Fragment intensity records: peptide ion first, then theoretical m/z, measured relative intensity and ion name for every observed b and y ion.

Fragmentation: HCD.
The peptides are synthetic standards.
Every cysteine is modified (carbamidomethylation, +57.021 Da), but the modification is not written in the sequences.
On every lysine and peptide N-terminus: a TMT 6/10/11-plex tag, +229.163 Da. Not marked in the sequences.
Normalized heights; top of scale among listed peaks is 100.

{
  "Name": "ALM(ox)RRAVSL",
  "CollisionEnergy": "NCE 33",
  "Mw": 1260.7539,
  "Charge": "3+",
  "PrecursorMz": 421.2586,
  "mass_to_charge": [132.102,219.134,301.207,351.224,359.218,389.239,414.291,437.268,522.321,545.341,565.837],
  "abundance": [86,100,25,18,4,1,21,2,34,9,2],
  "ann": ["y1+","y2+","b1+","y6++","b4++","y4+","b2+","b5++","b7++","y5+","b8++"]
}

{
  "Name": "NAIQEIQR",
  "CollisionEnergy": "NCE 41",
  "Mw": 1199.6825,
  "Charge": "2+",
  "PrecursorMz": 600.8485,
  "mass_to_charge": [175.119,303.178,344.213,415.250,416.262,528.334,545.304,656.393,673.363,785.435,786.447,857.484,898.520],
  "abundance": [85,14,46,79,44,82,7,63,18,100,32,25,16],
  "ann": ["y1+","y2+","b1+","b2+","y3+","b3+","y4+","b4+","y5+","b5+","y6+","y7+","b6+"]
}

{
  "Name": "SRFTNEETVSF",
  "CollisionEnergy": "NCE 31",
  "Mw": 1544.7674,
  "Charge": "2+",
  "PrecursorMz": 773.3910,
  "mass_to_charge": [166.086,253.118,352.187,418.235,473.303,482.756,547.277,597.801,647.335,690.852,835.462,964.505,1093.548,1194.595,1293.664,1380.696],
  "abundance": [12,26,1,2,2,10,42,100,62,51,2,5,13,18,9,2],
  "ann": ["y1+","y2+","y3+","b5++","b2+","b6++","b7++","b8++","b9++","b10++","b5+","b6+","b7+","b8+","b9+","b10+"]
}

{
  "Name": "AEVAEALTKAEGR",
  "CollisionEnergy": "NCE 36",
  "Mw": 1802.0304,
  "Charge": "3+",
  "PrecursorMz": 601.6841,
  "mass_to_charge": [175.119,232.140,301.207,361.183,395.243,430.250,432.220,445.766,502.309,529.318,537.827,600.355,602.348,637.867,686.416,687.401,721.935,729.398,751.922,786.456,789.478,800.435,814.967,890.526,913.519,1003.610,1014.567,1074.647,1203.689,1274.727],
  "abundance": [5,20,4,1,1,8,2,2,2,7,12,7,100,4,7,7,5,13,7,21,2,10,10,4,3,2,1,2,2,3],
  "ann": ["y1+","y2+","b1+","y3+","y5++","b2+","y4+","y6++","y7++","b3+","y8++","b4+","y9++","y10++","b9++","y11++","b10++","b5+","y12++","b11++","y5+","b6+","b12++","y6+","b7+","y7+","b8+","y8+","y9+","y10+"]
}

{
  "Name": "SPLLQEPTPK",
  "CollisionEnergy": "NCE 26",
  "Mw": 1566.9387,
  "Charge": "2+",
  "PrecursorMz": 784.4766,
  "mass_to_charge": [317.202,376.276,473.328,527.339,574.376,626.379,640.423,671.429,768.482,800.472,897.524,928.530,994.577,1041.614,1095.625,1154.698,1251.751],
  "abundance": [62,6,72,21,5,33,33,100,29,25,64,24,2,12,23,2,34],
  "ann": ["b1+","y1+","y2+","b3+","y3+","y9++","b4+","y4+","b5+","y5+","b6+","y6+","b7+","y7+","b8+","y8+","y9+"]
}

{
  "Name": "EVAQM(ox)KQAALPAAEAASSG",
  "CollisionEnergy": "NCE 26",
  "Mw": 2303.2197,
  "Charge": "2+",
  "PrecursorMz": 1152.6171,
  "mass_to_charge": [657.377,760.347,772.947,821.474,856.992,873.431,892.511,957.032,992.551,1028.069,1071.585,1115.101,1289.729,1360.766,1431.803,1544.887],
  "abundance": [5,100,92,7,35,21,19,58,61,96,57,27,7,9,8,29],
  "ann": ["b4+","y9+","b10++","b11++","b12++","y10+","b13++","b14++","b15++","b16++","b17++","b18++","b7+","b8+","b9+","b10+"]
}

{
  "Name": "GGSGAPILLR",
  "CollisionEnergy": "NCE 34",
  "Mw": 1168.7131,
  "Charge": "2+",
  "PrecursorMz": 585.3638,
  "mass_to_charge": [175.119,287.192,288.203,344.213,401.287,431.245,442.272,488.267,559.304,611.424,656.357,682.461,739.482,769.441,826.515,882.525,883.536,995.609],
  "abundance": [100,11,7,8,7,7,5,11,93,15,6,3,6,75,5,56,28,30],
  "ann": ["y1+","b1+","y2+","b2+","y3+","b3+","y9++","b4+","b5+","y5+","b6+","y6+","y7+","b7+","y8+","b8+","y9+","b9+"]
}

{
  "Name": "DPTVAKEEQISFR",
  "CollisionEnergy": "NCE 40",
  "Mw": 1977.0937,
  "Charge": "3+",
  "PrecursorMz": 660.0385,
  "mass_to_charge": [175.119,322.187,345.197,409.219,442.250,522.303,535.834,543.298,600.355,633.356,642.366,650.362,664.877,668.875,713.403,718.409,728.906,768.933,779.405,785.448,817.459,828.964,902.498,908.447,1265.705,1336.742,1435.811],
  "abundance": [33,6,100,8,3,5,10,13,12,6,11,15,20,7,7,6,22,4,11,4,52,4,5,7,2,4,1],
  "ann": ["y1+","y2+","b1+","y3+","b2+","y4+","b6++","b3+","b7++","y8++","b4+","y5+","b8++","y9++","b5+","y10++","b9++","y11++","y6+","b10++","y12++","b11++","b12++","y7+","y8+","y9+","y10+"]
}

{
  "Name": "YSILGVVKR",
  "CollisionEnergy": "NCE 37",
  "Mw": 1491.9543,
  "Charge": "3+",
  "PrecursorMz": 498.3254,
  "mass_to_charge": [175.119,266.692,316.226,393.234,394.271,450.813,480.266,507.355,532.377,550.871,593.350,631.445,659.929,706.434,730.514,763.455,787.535,862.524,900.619,961.592,1013.703,1100.735],
  "abundance": [68,4,4,20,4,8,50,10,5,52,89,15,59,28,7,100,37,34,31,13,5,16],
  "ann": ["y1+","y2++","y3++","b1+","y5++","y6++","b2+","y7++","y2+","y8++","b3+","y3+","b8++","b4+","y4+","b5+","y5+","b6+","y6+","b7+","y7+","y8+"]
}

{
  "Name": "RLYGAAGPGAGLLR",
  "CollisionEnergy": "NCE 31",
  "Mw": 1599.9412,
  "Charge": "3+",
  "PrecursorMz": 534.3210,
  "mass_to_charge": [175.119,193.639,250.181,288.203,331.713,342.214,360.224,370.724,386.271,395.742,401.287,406.243,431.261,458.309,459.772,508.298,529.346,536.809,572.327,586.367,600.838,657.380,662.419,683.420,713.922,719.440,740.441,790.477,811.478,861.514,882.516,918.536,939.537,1102.600,1200.669,1215.684,1313.753],
  "abundance": [69,7,6,6,5,100,11,32,3,23,4,2,38,29,59,9,19,27,25,60,99,90,1,59,40,3,51,14,21,19,7,30,8,5,6,2,4],
  "ann": ["y1+","b1++","b2++","y2+","b3++","y7++","b4++","y8++","b1+","b5++","y3+","y9++","b6++","y4+","b7++","b8++","y5+","b9++","b10++","y6+","b11++","b12++","b3+","y7+","b13++","b4+","y8+","b5+","y9+","b6+","y10+","b7+","y11+","y12+","b11+","y13+","b12+"]
}

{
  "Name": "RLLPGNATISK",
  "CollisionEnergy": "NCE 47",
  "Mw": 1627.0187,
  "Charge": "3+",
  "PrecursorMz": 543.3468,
  "mass_to_charge": [193.639,250.181,306.723,355.250,376.276,383.760,386.271,440.782,463.308,476.301,499.355,526.824,576.392,612.439,677.440,748.477,766.514,880.557,951.594,1016.594,1052.641],
  "abundance": [19,6,7,5,29,12,19,46,100,11,6,5,28,10,11,3,8,14,3,1,2],
  "ann": ["b1++","b2++","b3++","b4++","y1+","b5++","b1+","b6++","y2+","b7++","b2+","b8++","y3+","b3+","y4+","y5+","b5+","b6+","b7+","y8+","b8+"]
}

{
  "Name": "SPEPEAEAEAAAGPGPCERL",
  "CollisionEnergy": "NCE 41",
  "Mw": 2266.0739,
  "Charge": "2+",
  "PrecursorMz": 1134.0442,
  "mass_to_charge": [288.203,317.202,414.255,417.246,543.298,674.329,714.333,731.350,769.393,828.403,840.430,885.425,956.462,969.473,1027.499,1040.510,1098.536,1169.552,1227.579,1240.589,1298.616,1311.627,1382.664,1427.658,1498.695,1724.791,1950.886],
  "abundance": [25,100,5,6,58,10,10,4,20,18,10,23,15,14,14,5,30,13,10,9,21,5,3,7,13,14,3],
  "ann": ["y2+","b1+","b2+","y3+","b3+","y5+","y14++","y6+","b5+","y7+","b6+","y8+","y9+","b7+","y10+","b8+","y11+","b9+","y12+","b10+","y13+","b11+","b12+","y14+","y15+","y17+","y19+"]
}